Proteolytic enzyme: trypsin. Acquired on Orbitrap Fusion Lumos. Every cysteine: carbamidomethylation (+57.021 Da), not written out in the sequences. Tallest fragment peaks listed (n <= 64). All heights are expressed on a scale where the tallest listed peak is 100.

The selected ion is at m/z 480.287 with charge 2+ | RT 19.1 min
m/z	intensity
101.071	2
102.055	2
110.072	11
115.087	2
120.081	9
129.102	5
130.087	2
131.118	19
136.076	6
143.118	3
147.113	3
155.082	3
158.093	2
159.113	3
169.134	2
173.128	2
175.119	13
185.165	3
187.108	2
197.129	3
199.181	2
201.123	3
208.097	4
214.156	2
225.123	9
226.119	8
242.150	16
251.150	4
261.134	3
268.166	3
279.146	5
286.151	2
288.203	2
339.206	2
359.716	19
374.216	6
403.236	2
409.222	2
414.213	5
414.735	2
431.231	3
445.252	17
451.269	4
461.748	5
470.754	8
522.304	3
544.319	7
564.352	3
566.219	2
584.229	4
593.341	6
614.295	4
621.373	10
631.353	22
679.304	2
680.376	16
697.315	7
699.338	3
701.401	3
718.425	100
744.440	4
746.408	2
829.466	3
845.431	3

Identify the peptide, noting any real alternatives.
LQPGLYIR (99%)

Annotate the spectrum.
[(101.07, "Imm-Q"), (136.08, "Imm-Y"), (155.08, "PG internal"), (158.09, "y1-NH3+"), (175.12, "y1+"), (214.16, "a2+"), (225.12, "b2-NH3+"), (226.12, "QP internal"), (242.15, "b2+"), (268.17, "PGL internal"), (288.20, "y2+"), (339.21, "b3+"), (359.72, "y6++"), (431.23, "PGLY internal"), (451.27, "y3+"), (564.35, "y4+"), (621.37, "y5+"), (701.40, "y6-NH3+"), (718.43, "y6+")]
Likely co-fragmented peptide: ENDPQLLSVAAQR/3 at m/z 480.92, with y3+ 374.22, y4+ 445.25, y5+ 544.32, b5+ 584.23, y6+ 631.35, b6+ 697.32, y7+ 744.44